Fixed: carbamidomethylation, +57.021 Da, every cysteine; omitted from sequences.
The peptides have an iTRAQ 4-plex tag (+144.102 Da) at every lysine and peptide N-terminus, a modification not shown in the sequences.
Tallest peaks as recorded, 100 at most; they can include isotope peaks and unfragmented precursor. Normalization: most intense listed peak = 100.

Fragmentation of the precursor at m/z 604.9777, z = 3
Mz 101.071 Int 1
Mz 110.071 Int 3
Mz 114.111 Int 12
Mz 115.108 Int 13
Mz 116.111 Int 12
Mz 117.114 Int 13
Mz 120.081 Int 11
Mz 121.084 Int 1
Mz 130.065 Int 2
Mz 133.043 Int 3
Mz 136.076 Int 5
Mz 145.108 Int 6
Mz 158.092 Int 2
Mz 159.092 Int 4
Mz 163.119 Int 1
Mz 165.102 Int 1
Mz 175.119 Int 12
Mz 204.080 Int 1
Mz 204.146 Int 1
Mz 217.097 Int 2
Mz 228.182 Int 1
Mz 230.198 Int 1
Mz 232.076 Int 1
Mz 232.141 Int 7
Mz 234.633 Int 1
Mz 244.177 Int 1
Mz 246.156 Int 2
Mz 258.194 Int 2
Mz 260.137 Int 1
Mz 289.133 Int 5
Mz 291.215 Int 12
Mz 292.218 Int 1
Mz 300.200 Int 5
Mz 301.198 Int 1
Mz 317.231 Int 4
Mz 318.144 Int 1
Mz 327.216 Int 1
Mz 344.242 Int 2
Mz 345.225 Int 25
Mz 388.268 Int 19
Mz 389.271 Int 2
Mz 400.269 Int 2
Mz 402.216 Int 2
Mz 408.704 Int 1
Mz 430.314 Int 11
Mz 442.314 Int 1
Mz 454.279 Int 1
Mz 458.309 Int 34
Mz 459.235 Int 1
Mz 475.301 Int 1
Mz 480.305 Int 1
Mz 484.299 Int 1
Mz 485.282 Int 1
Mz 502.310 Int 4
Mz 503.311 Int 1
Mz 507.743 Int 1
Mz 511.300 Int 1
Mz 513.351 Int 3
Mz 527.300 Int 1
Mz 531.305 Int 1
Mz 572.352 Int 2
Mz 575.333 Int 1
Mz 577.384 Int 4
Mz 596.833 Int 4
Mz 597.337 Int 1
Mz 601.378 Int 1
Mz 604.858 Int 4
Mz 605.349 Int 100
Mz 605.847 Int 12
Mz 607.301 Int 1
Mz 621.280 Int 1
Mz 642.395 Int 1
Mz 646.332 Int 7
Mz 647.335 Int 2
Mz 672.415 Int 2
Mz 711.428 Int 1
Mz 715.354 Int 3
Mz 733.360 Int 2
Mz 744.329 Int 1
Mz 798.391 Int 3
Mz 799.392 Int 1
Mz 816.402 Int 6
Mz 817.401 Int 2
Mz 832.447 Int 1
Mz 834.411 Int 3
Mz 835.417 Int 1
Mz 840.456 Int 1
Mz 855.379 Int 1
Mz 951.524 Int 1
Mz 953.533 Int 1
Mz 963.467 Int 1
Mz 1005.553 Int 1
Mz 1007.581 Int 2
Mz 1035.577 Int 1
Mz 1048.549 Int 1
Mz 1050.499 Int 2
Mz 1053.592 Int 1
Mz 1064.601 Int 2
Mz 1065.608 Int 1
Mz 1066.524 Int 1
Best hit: VTWDSTFCAVNPK
Match probability: 99%
PTMs: only the fixed ones | Elemental formula: C76[13C]6H125N19[15N]2O23S | Mass error: -0.4 ppm | Matched intensity: 40% | From protein: Coronin-1B (Coro1b, Q9WUM3) | Organism: Mus musculus | Residues the ladder does not order: none
Interpreted peaks: 291.215 = y1+; 388.268 = y2+; 502.310 = y3+; 601.378 = y4+; 672.415 = y5+; 832.447 = y6+; 244.177 = b1+; 345.225 = b2+; 531.305 = b3+; 646.332 = b4+; 733.360 = b5+; 834.411 = b6+; 484.299 = y3-H2O+; 485.282 = y3-NH3+; 327.216 = b2-H2O+; 715.354 = b5-H2O+; 816.402 = b6-H2O+; 963.467 = b7-H2O+; 317.231 = a2+; 120.081 = imm(F); 133.043 = imm(C(cam)); 159.092 = imm(W); 145.108 = tag ion; 114.111 = tag reporter; 115.108 = tag reporter; 116.111 = tag reporter; 117.114 = tag reporter; 121.084 = imm(F) iso1; 292.218 = y1+ iso1; 389.271 = y2+ iso1; 503.311 = y3+ iso1; 647.335 = b4+ iso1; 817.401 = b6-H2O+ iso1; 835.417 = b6+ iso1

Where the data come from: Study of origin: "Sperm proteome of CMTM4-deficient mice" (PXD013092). organism=Mus musculus. The sample: material: sperm; itraq mix: Cmtm4 knockout and wild type. Protease used: trypsin. Mass spectrometer: Q Exactive.